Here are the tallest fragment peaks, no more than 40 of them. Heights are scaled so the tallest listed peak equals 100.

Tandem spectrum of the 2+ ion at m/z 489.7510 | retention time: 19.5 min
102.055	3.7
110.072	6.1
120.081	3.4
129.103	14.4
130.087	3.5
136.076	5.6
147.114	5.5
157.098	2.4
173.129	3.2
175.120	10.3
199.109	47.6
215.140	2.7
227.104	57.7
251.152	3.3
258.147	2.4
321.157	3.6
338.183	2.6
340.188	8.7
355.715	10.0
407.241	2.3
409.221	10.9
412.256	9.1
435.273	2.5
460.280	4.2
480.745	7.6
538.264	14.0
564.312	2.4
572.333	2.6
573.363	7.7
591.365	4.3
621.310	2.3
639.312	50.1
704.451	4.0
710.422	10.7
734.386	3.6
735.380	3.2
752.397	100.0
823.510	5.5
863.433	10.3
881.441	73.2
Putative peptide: PELTEAYR (prob. 99%)
Elemental formula: C43H67N11O15
Protein's organism: Acididesulfobacillus acetoxydans
Specificity: one end was not made by the enzyme
Stretches of unproven order: none
Peaks accounted for:
102.055	3.7 <imm. E>
110.072	6.1 <?>
120.081	3.4 <?>
129.103	14.4 <?>
130.087	3.5 <?>
136.076	5.6 <imm. Y>
147.114	5.5 <?>
157.098	2.4 <?>
173.129	3.2 <?>
175.120	10.3 <y1>
199.109	47.6 <a2>
215.140	2.7 <int LT>
227.104	57.7 <b2>
251.152	3.3 <?>
258.147	2.4 <?>
321.157	3.6 <y2-NH3>
338.183	2.6 <y2>
340.188	8.7 <b3>
355.715	10.0 <?>
407.241	2.3 <?>
409.221	10.9 <y3>
412.256	9.1 <?>
435.273	2.5 <?>
460.280	4.2 <?>
480.745	7.6 <p-H2O(2+)>
538.264	14.0 <y4>
564.312	2.4 <?>
572.333	2.6 <?>
573.363	7.7 <?>
591.365	4.3 <?>
621.310	2.3 <?>
639.312	50.1 <y5>
704.451	4.0 <?>
710.422	10.7 <?>
734.386	3.6 <y6-H2O>
735.380	3.2 <?>
752.397	100.0 <y6>
823.510	5.5 <?>
863.433	10.3 <y7-H2O>
881.441	73.2 <y7>

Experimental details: Taxon: Acididesulfobacillus acetoxydans. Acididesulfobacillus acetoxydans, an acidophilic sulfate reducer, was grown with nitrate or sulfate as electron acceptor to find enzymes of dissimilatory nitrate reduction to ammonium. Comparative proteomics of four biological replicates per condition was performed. Experimental condition: strain: DSM 29876; material: cells; medium: anoxic basal medium with glycerol and yeast extract; time: mid-exponential phase; treatment: nitrate as electron acceptor (20 mM nitrate). The sample was digested using trypsin. Which instrument and fragmentation? Orbitrap Exploris 480 and HCD.